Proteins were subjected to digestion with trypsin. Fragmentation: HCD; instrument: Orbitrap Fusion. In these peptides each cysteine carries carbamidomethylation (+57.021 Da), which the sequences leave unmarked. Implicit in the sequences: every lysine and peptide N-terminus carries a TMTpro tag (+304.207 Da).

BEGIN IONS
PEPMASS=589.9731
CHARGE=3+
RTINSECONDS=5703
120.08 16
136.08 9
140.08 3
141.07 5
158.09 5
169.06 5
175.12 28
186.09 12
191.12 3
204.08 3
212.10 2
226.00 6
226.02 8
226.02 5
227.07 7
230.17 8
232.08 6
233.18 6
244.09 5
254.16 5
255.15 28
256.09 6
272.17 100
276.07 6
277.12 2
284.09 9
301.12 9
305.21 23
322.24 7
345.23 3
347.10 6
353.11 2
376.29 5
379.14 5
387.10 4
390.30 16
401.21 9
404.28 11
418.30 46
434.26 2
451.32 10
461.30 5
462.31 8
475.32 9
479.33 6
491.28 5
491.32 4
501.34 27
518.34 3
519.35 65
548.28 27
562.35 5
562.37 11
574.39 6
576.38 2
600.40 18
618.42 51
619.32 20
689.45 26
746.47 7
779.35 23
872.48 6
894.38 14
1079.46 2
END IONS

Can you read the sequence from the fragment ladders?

For precursor m/z 589.9731 and charge 3+: neutral mass 1766.897 Da.

With water plus a proton (19.018) as the starting point, the y ladder from the C-terminus reads:
y1 175.12: +156.10 = R
y2 272.17: +97.05 = P
y3 401.21: +129.04 = E
y4 548.28: +147.07 = F
y5 619.32: +71.04 = A
y6 779.35: +160.03 = C(+57.02)
y7 894.38: +115.03 = D
y9 1079.46: +185.08 = maybe A + N, or G + Q; order not shown
What remains between the final y ion and the whole peptide (MH+)? 688.44 = unidentified residues

The b ions, taken from the N-terminus, build up from a proton (1.007):
b1 418.30: +417.29 = L/I with the terminal +304.21
b2 519.35: +101.05 = T
b3 618.42: +99.07 = V
b4 689.45: +71.03 = A
b5 746.47: +57.02 = G

Given the precursor mass, the b ion at 746.47 and the y ion at 894.38 break bonds that are 128.06 apart: Q

Matched to ITVAGQDCAFEPR, 1766.895 Da calc. Telling L from I takes more than these masses.

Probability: 99%
Peak annotations: 272.17 = y2+; 519.35 = b2+; 618.42 = b3+; 418.30 = b1+; 175.12 = y1+; 255.15 = y2-NH3+; 548.28 = y4+; 501.34 = b2-H2O+; 689.45 = b4+; 779.35 = y6+; 305.21 = intact tag; 619.32 = y5+; 600.40 = b3-H2O+; 390.30 = a1+; 120.08 = imm. F; 894.38 = y7+; 186.09 = GQ internal; 401.21 = y3+; 301.12 = GQD internal; 746.47 = b5+; 276.07 = DC internal; 232.08 = CA internal; 347.10 = DCA internal; 254.16 = y2-H2O+; 158.09 = y1-NH3+; 244.09 = QD internal; 379.14 = CAF internal; 204.08 = CA-CO internal; 1079.46 = y9+; 277.12 = FE internal